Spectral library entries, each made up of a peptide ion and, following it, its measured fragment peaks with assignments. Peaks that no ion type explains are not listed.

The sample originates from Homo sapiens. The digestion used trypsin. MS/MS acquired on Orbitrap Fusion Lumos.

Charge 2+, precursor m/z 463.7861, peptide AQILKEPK
129.102 553 y1-H2O; 130.086 127 y1-NH3; 147.112 319 y1; 172.107 49 a2; 183.076 344 b2-NH3
200.103 999 b2; 226.155 145 y2-H2O; 242.186 88 internal-LK; 244.165 746 y2; 313.187 199 b3
355.197 183 y3-H2O; 355.271 47 internal-ILK; 373.208 73 y3; 419.263 98 y7-H2O²⁺; 419.757 227 y7-NH3²⁺
426.269 48 b4; 428.269 71 y7²⁺; 454.778 44 precursor-H2O²⁺; 455.270 234 precursor-NH3²⁺; 484.314 292 internal-ILKE
501.302 199 y4; 614.387 455 y5; 665.395 60 b6-H2O; 683.409 162 b6; 727.472 776 y6
838.497 48 y7-NH3
Certainty: very strong, 99%